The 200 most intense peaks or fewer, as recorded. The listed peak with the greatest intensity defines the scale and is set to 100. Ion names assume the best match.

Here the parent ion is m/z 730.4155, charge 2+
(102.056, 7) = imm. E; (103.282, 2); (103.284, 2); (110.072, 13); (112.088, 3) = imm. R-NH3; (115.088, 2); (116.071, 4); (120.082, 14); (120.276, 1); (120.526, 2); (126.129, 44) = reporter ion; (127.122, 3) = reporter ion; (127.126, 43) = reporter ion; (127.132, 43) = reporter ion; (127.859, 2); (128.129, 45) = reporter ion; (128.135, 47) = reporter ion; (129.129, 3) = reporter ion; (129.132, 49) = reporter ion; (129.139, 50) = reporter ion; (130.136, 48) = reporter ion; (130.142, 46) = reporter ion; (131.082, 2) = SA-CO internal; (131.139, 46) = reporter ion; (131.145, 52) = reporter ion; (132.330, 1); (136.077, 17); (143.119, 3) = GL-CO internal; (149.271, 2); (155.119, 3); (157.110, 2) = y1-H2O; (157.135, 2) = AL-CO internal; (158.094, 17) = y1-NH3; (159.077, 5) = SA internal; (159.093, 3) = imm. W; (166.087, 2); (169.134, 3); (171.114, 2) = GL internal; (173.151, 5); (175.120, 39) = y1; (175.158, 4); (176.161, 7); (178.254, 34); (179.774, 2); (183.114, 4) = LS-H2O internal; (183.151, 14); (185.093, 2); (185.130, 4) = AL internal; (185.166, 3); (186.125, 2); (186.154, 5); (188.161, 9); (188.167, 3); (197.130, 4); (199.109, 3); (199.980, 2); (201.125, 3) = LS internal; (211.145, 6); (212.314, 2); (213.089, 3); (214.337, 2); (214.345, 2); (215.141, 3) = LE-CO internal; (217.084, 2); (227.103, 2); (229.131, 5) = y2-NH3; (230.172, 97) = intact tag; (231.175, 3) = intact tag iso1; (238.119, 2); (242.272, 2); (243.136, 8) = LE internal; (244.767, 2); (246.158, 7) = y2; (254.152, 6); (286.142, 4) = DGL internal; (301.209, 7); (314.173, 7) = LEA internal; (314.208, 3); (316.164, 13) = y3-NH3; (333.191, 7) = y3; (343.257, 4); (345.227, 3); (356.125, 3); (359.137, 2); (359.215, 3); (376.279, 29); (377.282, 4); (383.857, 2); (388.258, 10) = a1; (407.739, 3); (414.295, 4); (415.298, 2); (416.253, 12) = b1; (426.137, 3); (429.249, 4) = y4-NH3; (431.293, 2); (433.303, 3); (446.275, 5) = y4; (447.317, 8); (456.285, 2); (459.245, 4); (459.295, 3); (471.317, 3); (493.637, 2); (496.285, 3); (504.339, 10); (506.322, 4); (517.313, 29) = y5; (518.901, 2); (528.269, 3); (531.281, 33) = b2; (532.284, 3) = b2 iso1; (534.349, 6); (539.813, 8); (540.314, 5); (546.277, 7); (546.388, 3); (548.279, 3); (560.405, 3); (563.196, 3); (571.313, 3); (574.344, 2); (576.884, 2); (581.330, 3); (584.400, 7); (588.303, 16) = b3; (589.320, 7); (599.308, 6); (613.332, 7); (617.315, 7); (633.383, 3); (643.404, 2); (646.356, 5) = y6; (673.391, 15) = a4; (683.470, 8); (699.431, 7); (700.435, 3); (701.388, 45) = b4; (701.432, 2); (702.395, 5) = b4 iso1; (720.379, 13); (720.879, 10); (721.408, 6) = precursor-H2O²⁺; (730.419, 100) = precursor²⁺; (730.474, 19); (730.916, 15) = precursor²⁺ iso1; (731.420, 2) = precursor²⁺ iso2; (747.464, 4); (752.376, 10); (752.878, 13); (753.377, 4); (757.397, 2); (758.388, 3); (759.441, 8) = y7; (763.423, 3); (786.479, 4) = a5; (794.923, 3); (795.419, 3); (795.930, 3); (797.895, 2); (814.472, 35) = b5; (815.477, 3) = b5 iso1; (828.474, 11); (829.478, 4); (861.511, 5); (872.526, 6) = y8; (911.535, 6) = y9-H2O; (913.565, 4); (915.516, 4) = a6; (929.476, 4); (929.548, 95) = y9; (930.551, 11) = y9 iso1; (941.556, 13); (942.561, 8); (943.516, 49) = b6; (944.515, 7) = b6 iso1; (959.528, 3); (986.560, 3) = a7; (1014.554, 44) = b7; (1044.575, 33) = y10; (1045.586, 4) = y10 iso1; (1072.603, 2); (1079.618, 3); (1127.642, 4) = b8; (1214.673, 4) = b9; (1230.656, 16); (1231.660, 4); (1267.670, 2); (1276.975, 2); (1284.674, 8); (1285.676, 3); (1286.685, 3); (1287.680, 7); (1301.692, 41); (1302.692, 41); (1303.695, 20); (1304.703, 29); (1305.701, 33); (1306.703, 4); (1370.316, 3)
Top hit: [+229.1629]-WDGLLEALSAR 99%
Modified residues: a TMT 6/10/11-plex tag on the N-terminus; Molecular formula: C63[13C]4H107N16[15N]O19; Mass error: +9.0 ppm; Matched intensity: 64%; Bond coverage: 10 of 10; From protein: DNA primase (dnaG, B8FTY2); Species: Desulfitobacterium hafniense; Observed mass: 1458.816 Da

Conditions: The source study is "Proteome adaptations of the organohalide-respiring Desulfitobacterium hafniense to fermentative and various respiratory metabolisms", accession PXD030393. Derived from Desulfitobacterium hafniense DCB-2. Conditions of this sample: strain: DCB-2; material: cells; extract: OFF-Gel peptide fraction; fraction: 01. The proteins had been digested by trypsin. Instrument: Orbitrap Fusion Lumos (fragmentation by HCD).